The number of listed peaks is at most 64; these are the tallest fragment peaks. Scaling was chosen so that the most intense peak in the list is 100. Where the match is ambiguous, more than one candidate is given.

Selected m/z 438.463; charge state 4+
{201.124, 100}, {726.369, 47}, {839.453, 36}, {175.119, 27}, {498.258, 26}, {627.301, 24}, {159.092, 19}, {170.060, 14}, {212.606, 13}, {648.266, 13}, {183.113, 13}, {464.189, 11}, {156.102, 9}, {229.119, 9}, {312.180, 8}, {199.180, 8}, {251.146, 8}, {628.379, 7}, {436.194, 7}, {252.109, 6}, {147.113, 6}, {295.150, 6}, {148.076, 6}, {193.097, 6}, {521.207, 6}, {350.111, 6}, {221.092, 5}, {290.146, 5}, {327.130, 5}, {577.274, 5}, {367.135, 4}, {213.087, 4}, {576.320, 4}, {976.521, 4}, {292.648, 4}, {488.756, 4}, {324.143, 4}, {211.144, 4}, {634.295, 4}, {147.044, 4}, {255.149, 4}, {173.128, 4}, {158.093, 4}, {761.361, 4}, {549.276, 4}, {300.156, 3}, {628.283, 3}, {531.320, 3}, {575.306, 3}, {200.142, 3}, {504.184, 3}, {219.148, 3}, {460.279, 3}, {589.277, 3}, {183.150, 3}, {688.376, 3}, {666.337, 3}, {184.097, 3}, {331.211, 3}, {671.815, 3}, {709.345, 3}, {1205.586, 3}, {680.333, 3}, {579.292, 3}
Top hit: DLYGPDNHLVEWHR
Chance of being right: 99%
Mods: none | Theoretical neutral mass: 1749.8223 Da | Explained intensity: 65% | Bonds covered: 10 of 13 | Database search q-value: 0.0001 | Measured neutral mass: 1749.823 Da | Order not shown by the fragments: D1-L2, G4-P5, D6-N7
Identified fragments: 175.119 is y1 | 312.180 is y2 | 498.258 is y3 | 627.301 is y4 | 726.369 is y5 | 839.453 is y6 | 976.521 is y7 | 488.756 is y7^2+ | 1205.586 is y9 | 680.333 is y11^2+ | 229.119 is b2 | 158.093 is y1-NH3 | 295.150 is y2-NH3 | 709.345 is y5-NH3 | 671.815 is y11-NH3^2+ | 201.124 is a2 | 193.097 is internal YG-CO | 213.087 is internal PD | 221.092 is internal YG | 252.109 is internal NH | 324.143 is internal WH | 327.130 is internal PDN | 367.135 is internal DNH | 464.189 is internal PDNH | 577.274 is internal PDNHL | 159.092 is immonium W

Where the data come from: Sample species: Homo sapiens. Sample details: material: cells; extract: streptavidin pull-down of biotinylated proteins. Proteins were proteolysed with trypsin. Instrument | Q Exactive HF. Note that fragments of known charge are reported as if singly charged.